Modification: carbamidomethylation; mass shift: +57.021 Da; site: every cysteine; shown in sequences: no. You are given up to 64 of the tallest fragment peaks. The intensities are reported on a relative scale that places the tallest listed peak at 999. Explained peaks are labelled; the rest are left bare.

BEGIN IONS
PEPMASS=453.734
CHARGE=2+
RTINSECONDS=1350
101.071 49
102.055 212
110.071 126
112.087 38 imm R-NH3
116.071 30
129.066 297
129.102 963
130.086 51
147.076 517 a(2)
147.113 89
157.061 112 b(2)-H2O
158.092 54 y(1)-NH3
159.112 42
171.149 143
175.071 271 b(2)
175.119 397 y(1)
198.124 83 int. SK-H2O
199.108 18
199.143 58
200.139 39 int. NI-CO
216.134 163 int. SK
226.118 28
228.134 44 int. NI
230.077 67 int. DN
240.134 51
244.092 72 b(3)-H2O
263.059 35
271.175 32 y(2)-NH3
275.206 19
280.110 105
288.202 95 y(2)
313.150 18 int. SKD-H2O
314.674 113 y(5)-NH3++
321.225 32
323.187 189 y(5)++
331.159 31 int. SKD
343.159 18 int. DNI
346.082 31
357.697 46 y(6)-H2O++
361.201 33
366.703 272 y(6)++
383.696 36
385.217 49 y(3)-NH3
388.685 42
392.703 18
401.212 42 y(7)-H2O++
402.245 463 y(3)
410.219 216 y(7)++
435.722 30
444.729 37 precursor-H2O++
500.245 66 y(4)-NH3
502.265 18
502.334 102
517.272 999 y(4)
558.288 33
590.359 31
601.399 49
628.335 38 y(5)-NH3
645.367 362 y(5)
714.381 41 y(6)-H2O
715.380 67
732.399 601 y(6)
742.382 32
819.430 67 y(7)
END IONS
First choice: SSSKDNIR
Estimated confidence: near certain, 99%
Competing matches: n/a
Modified residues: none
Formula: C35H63N13O15
Theoretical neutral mass: 905.4567 Da
Matched intensity: 66%
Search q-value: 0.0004
Source protein: Ceruloplasmin (CP, P00450)
Organism: Homo sapiens

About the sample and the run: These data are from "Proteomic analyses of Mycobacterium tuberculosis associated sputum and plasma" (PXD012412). Organisms in this study: Mycobacterium tuberculosis and Homo sapiens. Conditions of this sample: material: blood plasma; extract: FASP tryptic digest. The peptides result from digestion with trypsin. Instrument: Q Exactive (fragmentation by HCD).